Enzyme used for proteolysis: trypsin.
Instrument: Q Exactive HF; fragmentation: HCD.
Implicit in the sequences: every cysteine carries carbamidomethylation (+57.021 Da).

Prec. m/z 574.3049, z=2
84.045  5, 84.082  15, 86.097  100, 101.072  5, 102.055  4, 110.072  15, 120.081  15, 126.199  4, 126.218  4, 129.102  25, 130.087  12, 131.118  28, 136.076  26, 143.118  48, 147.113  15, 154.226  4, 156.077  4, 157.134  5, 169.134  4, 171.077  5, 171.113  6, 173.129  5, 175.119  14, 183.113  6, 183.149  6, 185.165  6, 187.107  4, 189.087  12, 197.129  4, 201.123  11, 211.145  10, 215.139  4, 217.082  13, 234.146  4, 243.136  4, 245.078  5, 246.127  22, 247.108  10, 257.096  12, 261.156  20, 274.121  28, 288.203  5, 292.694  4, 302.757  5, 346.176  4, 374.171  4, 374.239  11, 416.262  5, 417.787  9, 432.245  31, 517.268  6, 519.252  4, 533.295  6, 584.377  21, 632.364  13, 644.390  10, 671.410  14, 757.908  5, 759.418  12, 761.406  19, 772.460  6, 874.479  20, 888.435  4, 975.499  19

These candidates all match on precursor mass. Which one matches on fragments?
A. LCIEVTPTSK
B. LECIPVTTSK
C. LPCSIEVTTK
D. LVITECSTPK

Candidate A.

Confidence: 99%
Labelled peaks: 84.045 -> imm(E-H2O), 84.082 -> imm(K-NH3), 86.097 -> imm(L/I), 102.055 -> imm(E), 129.102 -> y1-H2O+, 130.087 -> y1-NH3+, 147.113 -> y1+, 234.146 -> y2+, 246.127 -> a2+, 274.121 -> b2+, 432.245 -> y4+, 533.295 -> y5+, 632.364 -> y6+, 761.406 -> y7+, 874.479 -> y8+